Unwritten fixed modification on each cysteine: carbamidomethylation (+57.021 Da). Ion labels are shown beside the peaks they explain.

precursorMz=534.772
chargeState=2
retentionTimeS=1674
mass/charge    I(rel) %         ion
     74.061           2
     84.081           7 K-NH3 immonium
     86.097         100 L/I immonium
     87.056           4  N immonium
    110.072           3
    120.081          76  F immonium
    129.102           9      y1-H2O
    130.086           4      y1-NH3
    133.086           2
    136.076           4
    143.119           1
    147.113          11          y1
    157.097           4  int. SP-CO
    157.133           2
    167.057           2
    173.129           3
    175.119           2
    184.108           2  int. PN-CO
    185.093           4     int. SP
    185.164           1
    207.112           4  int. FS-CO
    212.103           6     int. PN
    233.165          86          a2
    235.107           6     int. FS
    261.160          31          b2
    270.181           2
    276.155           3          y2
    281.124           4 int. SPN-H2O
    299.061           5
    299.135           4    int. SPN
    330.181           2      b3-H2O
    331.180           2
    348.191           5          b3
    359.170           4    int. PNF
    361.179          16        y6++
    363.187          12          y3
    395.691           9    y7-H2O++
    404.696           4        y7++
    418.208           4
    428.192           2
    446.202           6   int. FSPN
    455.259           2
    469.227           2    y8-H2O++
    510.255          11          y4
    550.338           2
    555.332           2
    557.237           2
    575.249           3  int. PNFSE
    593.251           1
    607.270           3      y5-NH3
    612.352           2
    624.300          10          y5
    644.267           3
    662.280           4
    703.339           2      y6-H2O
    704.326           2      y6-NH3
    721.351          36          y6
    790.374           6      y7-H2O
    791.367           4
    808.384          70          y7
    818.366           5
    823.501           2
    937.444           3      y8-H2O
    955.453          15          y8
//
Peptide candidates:
* LFSPNFSEK (near certain, 99%)
Modifications: none; Chemical formula: C50H73N11O15; Cleavages seen: 8 of 8; Protein match: Zinc phosphodiesterase ELAC protein 2 (ELAC2, Q9BQ52); Taxon: Homo sapiens

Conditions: The sample is from Homo sapiens. The sample: run type: fraction series; strain: MHCC97H; material: cells; health: hepatocellular carcinoma; method: Q Exactive, data-dependent LC-MS/MS; fraction: fraction 10. Fragmentation technique: HCD.